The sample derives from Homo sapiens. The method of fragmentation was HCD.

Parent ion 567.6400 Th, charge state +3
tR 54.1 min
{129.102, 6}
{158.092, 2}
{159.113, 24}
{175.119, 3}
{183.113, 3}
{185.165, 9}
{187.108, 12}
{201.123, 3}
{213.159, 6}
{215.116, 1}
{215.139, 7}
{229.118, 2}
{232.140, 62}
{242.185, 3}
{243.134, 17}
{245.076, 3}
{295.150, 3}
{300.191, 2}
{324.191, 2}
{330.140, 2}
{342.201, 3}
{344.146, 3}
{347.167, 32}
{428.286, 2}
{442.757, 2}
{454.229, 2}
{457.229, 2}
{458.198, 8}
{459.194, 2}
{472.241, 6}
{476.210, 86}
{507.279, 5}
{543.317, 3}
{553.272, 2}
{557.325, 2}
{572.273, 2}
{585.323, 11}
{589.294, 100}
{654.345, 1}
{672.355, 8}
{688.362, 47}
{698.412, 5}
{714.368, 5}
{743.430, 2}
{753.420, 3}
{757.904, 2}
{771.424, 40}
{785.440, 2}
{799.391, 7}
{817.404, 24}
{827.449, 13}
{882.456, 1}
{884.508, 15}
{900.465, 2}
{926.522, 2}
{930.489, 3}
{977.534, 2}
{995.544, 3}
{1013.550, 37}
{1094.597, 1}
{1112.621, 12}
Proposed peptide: SVLKDEVLEVLEDGR
ID confidence: 99%
Chemical formula: C73H125N19O27
Calculated mass: 1699.8992 Da
Explained intensity: 91%
Backbone bonds with an ion: 13 of 14
Taxon: Homo sapiens
Labelled peaks: 158.092 [y1-NH3+], 159.113 [a2+], 175.119 [y1+], 185.165 [int. VL-CO], 187.108 [b2+], 201.123 [int. EV-CO], 213.159 [int. VL], 215.116 [y2-NH3+], 215.139 [int. LE-CO], 229.118 [int. EV], 232.140 [y2+], 242.185 [int. LK], 243.134 [int. LE], 245.076 [int. DE], 295.150 [y5++], 300.191 [b3+], 324.191 [int. EVL-H2O], 330.140 [y3-NH3+], 342.201 [int. EVL], 344.146 [int. DEV], 347.167 [y3+], 428.286 [b4+], 442.757 [b8++], 457.229 [int. DEVL], 458.198 [y4-H2O+], 472.241 [int. KDEV], 476.210 [y4+], 507.279 [b9++], 543.317 [b5+], 589.294 [y5+], 654.345 [b6-H2O+], 672.355 [b6+], 688.362 [y6+], 743.430 [a7+], 753.420 [b7-H2O+], 757.904 [y13++], 771.424 [b7+], 799.391 [y7-H2O+], 817.404 [y7+], 884.508 [b8+], 930.489 [y8+], 995.544 [b9-H2O+], 1013.550 [b9+], 1112.621 [b10+]